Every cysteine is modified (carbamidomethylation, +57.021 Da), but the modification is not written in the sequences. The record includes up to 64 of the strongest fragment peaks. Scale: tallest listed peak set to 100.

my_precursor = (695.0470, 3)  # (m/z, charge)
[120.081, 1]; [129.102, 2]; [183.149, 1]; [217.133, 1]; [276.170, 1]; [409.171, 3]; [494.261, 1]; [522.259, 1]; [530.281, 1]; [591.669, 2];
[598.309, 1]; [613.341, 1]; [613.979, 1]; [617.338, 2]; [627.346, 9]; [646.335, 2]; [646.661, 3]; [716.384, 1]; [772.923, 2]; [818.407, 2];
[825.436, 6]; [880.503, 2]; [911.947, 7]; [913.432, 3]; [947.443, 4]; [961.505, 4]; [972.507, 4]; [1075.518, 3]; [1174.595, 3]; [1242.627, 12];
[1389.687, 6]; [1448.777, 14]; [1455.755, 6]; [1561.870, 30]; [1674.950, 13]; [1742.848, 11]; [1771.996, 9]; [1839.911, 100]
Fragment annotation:
120.081	immonium F
129.102	y1-H2O
409.171	b4
494.261	a5
522.259	b5
617.338	b6-H2O
716.384	y12-NH3²⁺
772.923	y13-NH3²⁺
1448.777	y12
1561.870	y13
1674.950	y14
1771.996	y15
Candidate peptides: {"(-17.03)-QEAPLITDRFNALEQVKK": "possible"}
Measured neutral mass: 2082.119 Da
Another precursor seems to contribute: FPPGTEGRPFAYFVQTGGR (3+), giving y11 1242.627, y13 1455.755, y16 1742.848, y17 1839.911

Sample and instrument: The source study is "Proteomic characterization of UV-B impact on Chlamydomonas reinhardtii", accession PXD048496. The sample material stems from Chlamydomonas reinhardtii. The sample: material: cells, membrane-enriched pellet; treatment: control (UV-B blocked); time: 16 h; medium: High Salt Medium. Cleaved with trypsin. MS used: Q Exactive HF.